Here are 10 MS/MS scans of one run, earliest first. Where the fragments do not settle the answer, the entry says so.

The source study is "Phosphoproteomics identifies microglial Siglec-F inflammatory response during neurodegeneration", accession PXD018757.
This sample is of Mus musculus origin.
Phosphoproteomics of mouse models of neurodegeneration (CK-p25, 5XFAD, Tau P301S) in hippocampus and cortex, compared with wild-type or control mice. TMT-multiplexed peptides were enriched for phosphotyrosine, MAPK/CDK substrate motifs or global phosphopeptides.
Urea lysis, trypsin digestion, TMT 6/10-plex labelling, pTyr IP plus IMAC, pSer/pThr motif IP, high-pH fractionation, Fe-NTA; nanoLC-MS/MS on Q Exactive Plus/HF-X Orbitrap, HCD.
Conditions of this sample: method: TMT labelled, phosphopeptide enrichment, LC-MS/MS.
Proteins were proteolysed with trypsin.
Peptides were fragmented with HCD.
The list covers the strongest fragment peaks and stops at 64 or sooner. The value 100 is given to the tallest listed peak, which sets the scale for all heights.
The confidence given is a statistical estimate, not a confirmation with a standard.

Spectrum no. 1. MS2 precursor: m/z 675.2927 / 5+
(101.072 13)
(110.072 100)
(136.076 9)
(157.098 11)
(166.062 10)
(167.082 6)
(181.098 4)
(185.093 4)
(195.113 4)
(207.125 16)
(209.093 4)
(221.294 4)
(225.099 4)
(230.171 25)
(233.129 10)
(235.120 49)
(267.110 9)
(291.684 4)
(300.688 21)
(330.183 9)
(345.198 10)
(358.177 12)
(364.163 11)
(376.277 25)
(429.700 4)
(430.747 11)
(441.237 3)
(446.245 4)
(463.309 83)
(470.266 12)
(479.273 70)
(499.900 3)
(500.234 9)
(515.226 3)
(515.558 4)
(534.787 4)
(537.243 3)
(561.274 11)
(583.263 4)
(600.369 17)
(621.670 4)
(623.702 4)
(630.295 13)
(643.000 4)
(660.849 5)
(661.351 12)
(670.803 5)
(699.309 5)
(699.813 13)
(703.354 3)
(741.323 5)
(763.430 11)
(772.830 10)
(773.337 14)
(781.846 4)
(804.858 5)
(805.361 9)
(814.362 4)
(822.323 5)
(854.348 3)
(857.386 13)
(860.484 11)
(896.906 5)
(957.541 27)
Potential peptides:
  [+229.1629]-DTDS[+79.9663]TGSPDRDGM[+15.9949]QPS[+79.9663]PHEPPYHSK[+229.1629] 45%
  [+229.1629]-DTDSTGS[+79.9663]PDRDGM[+15.9949]QPS[+79.9663]PHEPPYHSK[+229.1629] 20%
  [+229.1629]-DTDS[+79.9663]TGS[+79.9663]PDRDGM[+15.9949]QPSPHEPPYHSK[+229.1629] 15%
  [+229.1629]-DTDST[+79.9663]GSPDRDGM[+15.9949]QPS[+79.9663]PHEPPYHSK[+229.1629] 5%
Fragment matches (best match): 110.072 (imm H), 463.309 (y2+), 479.273 (y6++), 235.120 (internal PH), 957.541 (y6+), 376.277 (y1+), 230.171 (cleaved tag), 300.688 (y3++), 600.369 (y3+), 207.125 (internal PH-CO), 101.072 (imm Q), 630.295 (b4-H3PO4+), 358.177 (internal PPY), 470.266 (y6-H2O++), 364.163 (internal PHE), 157.098 (internal SP-CO), 763.430 (y4+), 860.484 (y5+), 561.274 (b3+), 430.747 (y5++), 345.198 (b1+), 267.110 (internal HE), 136.076 (imm Y), 167.082 (internal SP-H2O), 660.849 (y9++), 446.245 (b2+), 195.113 (internal PP), 185.093 (internal SP), 291.684 (y3-H2O++), 225.099 (internal HS), 534.787 (y7-H2O++)

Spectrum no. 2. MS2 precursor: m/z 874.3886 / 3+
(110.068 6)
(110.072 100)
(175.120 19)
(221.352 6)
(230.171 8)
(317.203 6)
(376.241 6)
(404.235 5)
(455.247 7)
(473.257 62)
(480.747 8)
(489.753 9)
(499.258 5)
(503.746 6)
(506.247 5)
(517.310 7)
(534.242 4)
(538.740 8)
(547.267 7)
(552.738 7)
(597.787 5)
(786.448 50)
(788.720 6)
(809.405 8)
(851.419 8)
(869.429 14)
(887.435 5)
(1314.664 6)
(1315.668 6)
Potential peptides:
  [+229.1629]-SSS[+79.9663]PGAGGGHSTSTSTS[+79.9663]PATTLQR 60%
  [+229.1629]-SSS[+79.9663]PGAGGGHSTSTS[+79.9663]TSPATTLQR 10%
  [+229.1629]-SSS[+79.9663]PGAGGGHSTS[+79.9663]TSTSPATTLQR 5%
  [+229.1629]-SSS[+79.9663]PGAGGGHSTSTST[+79.9663]SPATTLQR 5%
Fragment matches (best match): 110.072 (imm H), 473.257 (b3-H3PO4+), 786.448 (y7+), 175.120 (y1+), 869.429 (b9-H3PO4+), 230.171 (cleaved tag), 552.738 (b10++), 547.267 (b11-H3PO4++), 517.310 (y4+), 503.746 (b10-H3PO4++), 376.241 (a2+), 317.203 (b1+), 404.235 (b2+), 597.787 (b12-H3PO4++)

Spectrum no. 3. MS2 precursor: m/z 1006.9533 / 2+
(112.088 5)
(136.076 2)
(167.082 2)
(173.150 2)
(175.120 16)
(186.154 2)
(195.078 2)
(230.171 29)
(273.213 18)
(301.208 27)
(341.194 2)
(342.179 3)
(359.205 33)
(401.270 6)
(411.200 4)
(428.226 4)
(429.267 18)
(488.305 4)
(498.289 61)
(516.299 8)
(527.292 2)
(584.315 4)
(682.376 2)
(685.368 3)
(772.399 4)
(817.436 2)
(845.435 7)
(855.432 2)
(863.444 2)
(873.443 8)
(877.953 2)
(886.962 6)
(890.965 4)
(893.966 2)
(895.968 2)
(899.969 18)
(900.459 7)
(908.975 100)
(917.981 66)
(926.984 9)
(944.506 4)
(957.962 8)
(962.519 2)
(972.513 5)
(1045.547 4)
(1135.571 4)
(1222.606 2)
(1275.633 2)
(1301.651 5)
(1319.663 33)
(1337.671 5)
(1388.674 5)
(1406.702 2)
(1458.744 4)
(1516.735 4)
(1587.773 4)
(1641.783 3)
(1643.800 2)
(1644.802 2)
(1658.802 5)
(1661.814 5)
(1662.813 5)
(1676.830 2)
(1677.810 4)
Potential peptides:
  [+229.1629]-AQS[+79.9663]PSYVTSTGVS[+79.9663]PSR 98%
Matched intensity: 51% | Backbone bonds with an ion: 4 of 15 | Order taken from the database: S3-S13, P14-S15
Fragment matches: 498.289 (b3-H3PO4+), 359.205 (y3+), 1319.663 (y13-H3PO4+), 230.171 (cleaved tag), 301.208 (b1+), 429.267 (b2+), 273.213 (a1+), 175.120 (y1+), 873.443 (y9-H3PO4+), 957.962 (precursor-H3PO4++), 845.435 (b6-H3PO4+), 401.270 (a2+), 972.513 (y10-H3PO4+), 112.088 (imm R-NH3), 428.226 (y4-H3PO4+), 772.399 (y8-H3PO4+), 944.506 (b7-H3PO4+), 1045.547 (b8-H3PO4+), 584.315 (y6-H3PO4+), 1135.571 (y11-H3PO4+), 685.368 (y7-H3PO4+), 342.179 (y3-NH3+), 527.292 (y5-H3PO4+), 341.194 (y3-H2O+), 682.376 (b5-H3PO4+), 1222.606 (y12-H3PO4+), 136.076 (imm Y)

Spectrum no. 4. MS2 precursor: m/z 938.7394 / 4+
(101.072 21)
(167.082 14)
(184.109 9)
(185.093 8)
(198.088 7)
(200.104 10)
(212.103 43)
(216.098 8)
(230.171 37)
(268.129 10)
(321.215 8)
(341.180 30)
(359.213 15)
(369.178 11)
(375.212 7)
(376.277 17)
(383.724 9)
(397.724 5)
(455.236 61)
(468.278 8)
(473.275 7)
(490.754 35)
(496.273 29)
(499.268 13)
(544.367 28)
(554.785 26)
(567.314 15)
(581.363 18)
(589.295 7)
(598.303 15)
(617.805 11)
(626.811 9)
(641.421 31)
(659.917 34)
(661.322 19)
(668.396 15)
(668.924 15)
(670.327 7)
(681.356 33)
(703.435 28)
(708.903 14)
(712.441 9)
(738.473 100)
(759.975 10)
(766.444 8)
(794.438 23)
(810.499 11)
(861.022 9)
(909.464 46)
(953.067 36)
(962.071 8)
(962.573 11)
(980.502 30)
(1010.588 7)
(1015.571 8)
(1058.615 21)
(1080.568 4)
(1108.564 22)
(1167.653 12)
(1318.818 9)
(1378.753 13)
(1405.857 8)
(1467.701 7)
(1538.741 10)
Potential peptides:
  [+229.1629]-EHANIDAQSGSQAPNPSTTISPGK[+229.1629]S[+79.9663]PPPAK[+229.1629] 95%
Matched intensity: 85% | Backbone bonds with an ion: 18 of 29 | Order taken from the database: P14-S21, P22-S25, P28-A29
Fragment matches: 738.473 (y5+), 455.236 (b6++), 909.464 (b6+), 212.103 (internal PN), 230.171 (cleaved tag), 953.067 (y15-H3PO4++), 490.754 (b7++), 659.917 (y9-H3PO4++), 681.356 (b4+), 641.421 (y4+), 341.180 (b4++), 980.502 (b7+), 496.273 (b2+), 544.367 (y3+), 703.435 (y10-H3PO4++), 554.785 (b8++), 794.438 (b5+), 1108.564 (b8+), 1058.615 (y17-H3PO4++), 101.072 (imm Q), 661.322 (b11-H2O++), 376.277 (y1+), 567.314 (b3+), 359.213 (b1+), 598.303 (b9++), 167.082 (internal PS-H2O), 708.903 (y9++), 810.499 (y12-H3PO4++), 617.805 (b10-H2O++), 1538.741 (b13+), 200.104 (internal AQ), 759.975 (y11-H3PO4++), 1318.818 (y9-H3PO4+), 184.109 (internal PN-CO), 626.811 (b10++), 861.022 (y13-H3PO4++), 1405.857 (y10-H3PO4+), 468.278 (a2+), 766.444 (a5+), 216.098 (internal QS), 321.215 (y4++), 185.093 (internal PS), 589.295 (b9-H2O++), 198.088 (internal QS-H2O), 670.327 (b11++), 1467.701 (b12+), 397.724 (b5++), 1080.568 (a8+)

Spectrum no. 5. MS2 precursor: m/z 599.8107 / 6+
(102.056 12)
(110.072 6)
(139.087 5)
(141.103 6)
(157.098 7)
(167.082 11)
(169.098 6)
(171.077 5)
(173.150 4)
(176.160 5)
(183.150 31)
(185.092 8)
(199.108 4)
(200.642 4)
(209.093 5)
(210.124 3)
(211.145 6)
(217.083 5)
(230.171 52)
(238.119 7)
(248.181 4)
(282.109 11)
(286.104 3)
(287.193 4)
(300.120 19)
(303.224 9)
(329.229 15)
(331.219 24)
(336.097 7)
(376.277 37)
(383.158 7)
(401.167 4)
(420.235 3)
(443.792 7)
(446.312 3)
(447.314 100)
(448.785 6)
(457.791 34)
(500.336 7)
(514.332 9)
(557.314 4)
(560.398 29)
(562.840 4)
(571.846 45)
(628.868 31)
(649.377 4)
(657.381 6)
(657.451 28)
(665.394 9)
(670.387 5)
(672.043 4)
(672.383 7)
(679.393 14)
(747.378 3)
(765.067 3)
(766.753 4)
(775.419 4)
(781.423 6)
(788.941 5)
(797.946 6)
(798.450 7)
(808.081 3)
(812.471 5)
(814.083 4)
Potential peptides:
  [+229.1629]-TPEK[+229.1629]LDNTPAS[+79.9663]PPRS[+79.9663]PTEPSDTPIAK[+229.1629] 25%
  [+229.1629]-TPEK[+229.1629]LDNTPAS[+79.9663]PPRSPTEPSDT[+79.9663]PIAK[+229.1629] 15%
  [+229.1629]-TPEK[+229.1629]LDNT[+79.9663]PASPPRS[+79.9663]PTEPSDTPIAK[+229.1629] 15%
  [+229.1629]-TPEK[+229.1629]LDNT[+79.9663]PASPPRSPTEPSDT[+79.9663]PIAK[+229.1629] 10%
Fragment matches (best match): 447.314 (y2+), 230.171 (cleaved tag), 571.846 (b6++), 376.277 (y1+), 457.791 (b4++), 628.868 (b7++), 183.150 (internal PI-CO), 560.398 (y3+), 657.451 (y4+), 331.219 (b1+), 300.120 (internal PSD), 329.229 (y4++), 679.393 (b8++), 102.056 (imm E), 167.082 (internal PS-H2O), 282.109 (internal PSD-H2O), 303.224 (a1+), 514.332 (b5++), 185.092 (internal PS), 157.098 (internal PS-CO), 336.097 (internal PAS[+79.9663]), 798.450 (b11-H3PO4++ 13C), 169.098 (internal PA), 141.103 (internal PA-CO), 211.145 (internal PI), 797.946 (b11-H3PO4++), 448.785 (b4-H2O++), 670.387 (b8-H2O++), 812.471 (internal PEK[+229.1629]LD), 217.083 (internal DT), 401.167 (internal PSDT), 199.108 (internal TP), 562.840 (b6-H2O++), 557.314 (b3+)

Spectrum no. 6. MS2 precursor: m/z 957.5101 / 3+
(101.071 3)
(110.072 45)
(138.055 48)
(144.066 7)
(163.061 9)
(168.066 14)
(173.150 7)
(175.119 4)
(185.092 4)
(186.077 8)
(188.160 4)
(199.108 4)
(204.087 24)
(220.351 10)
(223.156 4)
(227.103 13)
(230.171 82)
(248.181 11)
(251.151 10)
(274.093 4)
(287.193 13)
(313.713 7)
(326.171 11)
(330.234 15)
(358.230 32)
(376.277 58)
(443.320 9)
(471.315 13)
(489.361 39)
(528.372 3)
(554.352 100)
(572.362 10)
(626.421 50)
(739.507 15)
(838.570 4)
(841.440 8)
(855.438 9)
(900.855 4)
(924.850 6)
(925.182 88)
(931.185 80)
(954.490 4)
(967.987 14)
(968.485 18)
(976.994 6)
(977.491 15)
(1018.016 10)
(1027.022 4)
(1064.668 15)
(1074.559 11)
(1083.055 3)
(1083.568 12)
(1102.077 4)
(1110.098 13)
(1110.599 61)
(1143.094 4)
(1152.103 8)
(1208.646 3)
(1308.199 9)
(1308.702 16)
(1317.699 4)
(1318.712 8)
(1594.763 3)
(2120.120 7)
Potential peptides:
  [+229.1629]-GAIT[+79.9663]PPRSSPANTC[+57.0215]SPEVIHLK[+229.1629] 65%
  [+229.1629]-GAITPPRSS[+79.9663]PANTC[+57.0215]SPEVIHLK[+229.1629] 10%
  [+229.1629]-GAITPPRS[+79.9663]SPANTC[+57.0215]SPEVIHLK[+229.1629] 10%
Fragment matches (best match): 554.352 (b4-H3PO4+), 230.171 (cleaved tag), 376.277 (y1+), 626.421 (y3+), 110.072 (imm H), 489.361 (y2+), 358.230 (b2+), 968.485 (b17-H3PO4++ 13C), 739.507 (y4+), 330.234 (a2+), 1064.668 (y7+), 967.987 (b17-H3PO4++), 287.193 (b1+), 471.315 (b3+), 1110.098 (y18++), 326.171 (internal PEV), 443.320 (a3+), 313.713 (y3++), 924.850 (precursor-H3PO4+++), 838.570 (y5+)

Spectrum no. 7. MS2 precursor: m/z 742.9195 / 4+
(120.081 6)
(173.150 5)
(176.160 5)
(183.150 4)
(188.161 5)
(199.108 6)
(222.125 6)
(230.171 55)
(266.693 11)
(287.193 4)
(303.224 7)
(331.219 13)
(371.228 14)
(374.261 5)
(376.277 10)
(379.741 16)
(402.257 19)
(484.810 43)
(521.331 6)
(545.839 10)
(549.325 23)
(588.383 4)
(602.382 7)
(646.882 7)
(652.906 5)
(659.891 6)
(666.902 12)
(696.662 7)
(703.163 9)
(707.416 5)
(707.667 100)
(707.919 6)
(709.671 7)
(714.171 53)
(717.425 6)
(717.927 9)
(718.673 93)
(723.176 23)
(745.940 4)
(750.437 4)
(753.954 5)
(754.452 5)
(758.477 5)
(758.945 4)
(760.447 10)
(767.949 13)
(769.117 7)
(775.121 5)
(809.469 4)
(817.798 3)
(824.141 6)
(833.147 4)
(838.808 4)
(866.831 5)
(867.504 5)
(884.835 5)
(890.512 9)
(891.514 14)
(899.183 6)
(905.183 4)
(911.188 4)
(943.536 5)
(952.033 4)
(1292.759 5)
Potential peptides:
  [+229.1629]-TAFPSK[+229.1629]LETTPTTS[+79.9663]PLPERK[+229.1629] 65%
  [+229.1629]-TAFPSK[+229.1629]LETT[+79.9663]PTTSPLPERK[+229.1629] 15%
  [+229.1629]-TAFPSK[+229.1629]LETTPTT[+79.9663]SPLPERK[+229.1629] 10%
  [+229.1629]-TAFPSK[+229.1629]LETTPT[+79.9663]TSPLPERK[+229.1629] 10%
Fragment matches (best match): 230.171 (cleaved tag), 484.810 (y6++), 549.325 (b3+), 402.257 (b2+), 379.741 (y4++), 371.228 (y4-NH3++), 331.219 (b1+), 767.949 (b10++), 666.902 (b8++), 266.693 (y2++), 545.839 (b6++), 376.277 (y1+), 717.927 (b9++ 13C), 602.382 (b7++), 303.224 (a1+), 521.331 (a3+), 717.425 (b9++), 120.081 (imm F), 758.477 (y4+), 374.261 (a2+), 758.945 (b10-H2O++), 952.033 (b14-H3PO4++)

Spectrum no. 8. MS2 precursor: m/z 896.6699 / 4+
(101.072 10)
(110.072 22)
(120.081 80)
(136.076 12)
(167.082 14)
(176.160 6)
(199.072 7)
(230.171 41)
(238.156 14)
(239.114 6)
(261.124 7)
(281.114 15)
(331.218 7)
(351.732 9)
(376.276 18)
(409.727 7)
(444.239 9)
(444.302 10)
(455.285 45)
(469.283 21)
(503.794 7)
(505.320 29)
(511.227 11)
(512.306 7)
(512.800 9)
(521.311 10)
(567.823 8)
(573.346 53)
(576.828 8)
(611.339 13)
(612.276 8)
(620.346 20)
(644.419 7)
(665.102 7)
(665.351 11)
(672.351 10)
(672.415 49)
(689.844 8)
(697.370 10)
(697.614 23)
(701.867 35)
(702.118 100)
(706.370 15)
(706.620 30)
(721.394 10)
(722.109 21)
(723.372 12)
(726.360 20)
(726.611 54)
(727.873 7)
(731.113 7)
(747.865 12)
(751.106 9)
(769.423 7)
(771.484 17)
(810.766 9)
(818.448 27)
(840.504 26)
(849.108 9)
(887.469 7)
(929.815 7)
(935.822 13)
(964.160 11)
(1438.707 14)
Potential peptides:
  [+229.1629]-TLEVVS[+79.9663]PSQSVTGSAGHTPYYQS[+79.9663]PTDEK[+229.1629] 90%
Matched intensity: 35% | Backbone bonds with an ion: 10 of 27 | Order taken from the database: S6-S23
Fragment matches: 573.346 (b3+), 672.415 (b4+), 230.171 (cleaved tag), 505.320 (y2+), 818.448 (y5+), 840.504 (b6-H3PO4+), 110.072 (imm H), 620.346 (y3+), 376.276 (y1+), 771.484 (b5+), 1438.707 (y10-H3PO4+), 136.076 (imm Y), 101.072 (imm Q), 444.302 (b2+), 721.394 (y4+), 444.239 (y6-H3PO4++), 331.218 (b1+), 409.727 (y5++), 887.469 (y6-H3PO4+), 644.419 (a4+)

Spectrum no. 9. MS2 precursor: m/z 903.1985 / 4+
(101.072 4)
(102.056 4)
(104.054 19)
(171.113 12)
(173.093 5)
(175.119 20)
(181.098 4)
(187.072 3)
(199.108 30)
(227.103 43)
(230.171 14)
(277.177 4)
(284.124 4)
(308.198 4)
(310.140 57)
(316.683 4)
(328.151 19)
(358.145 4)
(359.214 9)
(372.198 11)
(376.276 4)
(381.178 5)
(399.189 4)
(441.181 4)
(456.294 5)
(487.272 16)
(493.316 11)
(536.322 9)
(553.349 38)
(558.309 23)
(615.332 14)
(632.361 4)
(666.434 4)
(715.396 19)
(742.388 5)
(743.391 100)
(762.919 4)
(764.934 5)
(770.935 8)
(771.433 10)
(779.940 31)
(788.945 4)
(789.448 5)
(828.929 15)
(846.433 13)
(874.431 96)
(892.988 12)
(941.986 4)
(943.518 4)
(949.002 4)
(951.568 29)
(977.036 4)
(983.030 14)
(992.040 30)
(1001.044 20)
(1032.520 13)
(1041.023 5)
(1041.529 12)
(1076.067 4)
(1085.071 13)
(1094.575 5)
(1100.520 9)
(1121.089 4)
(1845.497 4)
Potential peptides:
  [+229.1629]-EQAGQMPETAAGEPTPEPPRTSS[+79.9663]PTSLPPLAR 75%
  [+229.1629]-EQAGQMPETAAGEPTPEPPRTS[+79.9663]SPTSLPPLAR 15%
  [+229.1629]-EQAGQMPETAAGEPTPEPPRT[+79.9663]SSPTSLPPLAR 10%
Fragment matches (best match): 743.391 (b5+), 874.431 (b6+), 310.140 (internal PET-H2O), 227.103 (internal PE), 553.349 (y5+), 779.940 (y15-H3PO4++), 199.108 (internal PT), 992.040 (y19-H3PO4++), 951.568 (y9+), 558.309 (b3+), 175.119 (y1+), 715.396 (a5+), 104.054 (imm M), 328.151 (internal PET), 487.272 (b2+), 828.929 (y15++), 615.332 (b4+), 230.171 (cleaved tag), 1032.520 (y19-NH3++), 1085.071 (y21-H3PO4++), 846.433 (a6+), 892.988 (y17-H3PO4++), 171.113 (internal PT-CO), 1041.529 (y19++ 13C), 536.322 (y5-NH3+), 359.214 (b1+), 1100.520 (b8+), 456.294 (y4+), 1041.023 (y19++), 173.093 (internal TA), 284.124 (internal GEP), 101.072 (imm Q), 277.177 (y5++), 181.098 (internal PT-H2O), 102.056 (imm E), 358.145 (internal MPE), 308.198 (internal LPP), 941.986 (y17++), 666.434 (y6+), 399.189 (internal PETA), 943.518 (y18-H3PO4++), 187.072 (internal GE)

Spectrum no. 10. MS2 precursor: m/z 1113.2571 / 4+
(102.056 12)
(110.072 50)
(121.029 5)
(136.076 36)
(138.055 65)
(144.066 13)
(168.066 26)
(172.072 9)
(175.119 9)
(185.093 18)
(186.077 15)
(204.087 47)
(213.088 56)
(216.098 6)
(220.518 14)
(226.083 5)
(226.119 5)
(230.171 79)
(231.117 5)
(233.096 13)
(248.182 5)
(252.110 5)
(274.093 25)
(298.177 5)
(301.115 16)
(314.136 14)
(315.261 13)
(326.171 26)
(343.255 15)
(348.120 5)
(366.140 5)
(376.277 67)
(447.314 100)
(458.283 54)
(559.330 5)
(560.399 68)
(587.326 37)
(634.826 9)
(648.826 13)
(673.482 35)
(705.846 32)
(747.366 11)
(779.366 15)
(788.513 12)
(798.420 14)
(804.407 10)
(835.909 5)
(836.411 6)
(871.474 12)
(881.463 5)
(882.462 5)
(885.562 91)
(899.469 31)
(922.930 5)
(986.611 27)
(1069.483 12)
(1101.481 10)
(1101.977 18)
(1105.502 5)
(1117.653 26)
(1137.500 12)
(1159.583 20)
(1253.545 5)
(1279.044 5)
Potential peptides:
  [+229.1629]-IDEPNTPYHNM[+15.9949]IGDDEDAY[+79.9663]SDSEGNEVMTPDILAK[+229.1629] 45%
  [+229.1629]-IDEPNTPYHNM[+15.9949]IGDDEDAYS[+79.9663]DSEGNEVMTPDILAK[+229.1629] 30%
  [+229.1629]-IDEPNTPYHNM[+15.9949]IGDDEDAYSDS[+79.9663]EGNEVMTPDILAK[+229.1629] 25%
Fragment matches (best match): 447.314 (y2+), 885.562 (y6+), 230.171 (cleaved tag), 560.399 (y3+), 376.277 (y1+), 213.088 (internal PD), 458.283 (b2+), 110.072 (imm H), 587.326 (b3+), 136.076 (imm Y), 673.482 (y4+), 705.846 (b10++), 899.469 (b6+), 986.611 (y7+), 1117.653 (y8+), 326.171 (internal PDI), 1159.583 (b8+), 1101.977 (b17++ 13C), 185.093 (internal PD-CO), 301.115 (internal EGN), 343.255 (b1+), 779.366 (b11++), 314.136 (internal TPD), 798.420 (b5+), 315.261 (a1+), 233.096 (internal MT), 648.826 (b9++), 788.513 (y5+), 871.474 (a6+), 102.056 (imm E), 1101.481 (b17++), 172.072 (internal GN), 216.098 (internal NT), 836.411 (b12++ 13C), 559.330 (y8++), 252.110 (internal HN), 882.462 (b6-H2O+ 13C), 835.909 (b12++), 881.463 (b6-H2O+), 231.117 (internal VM)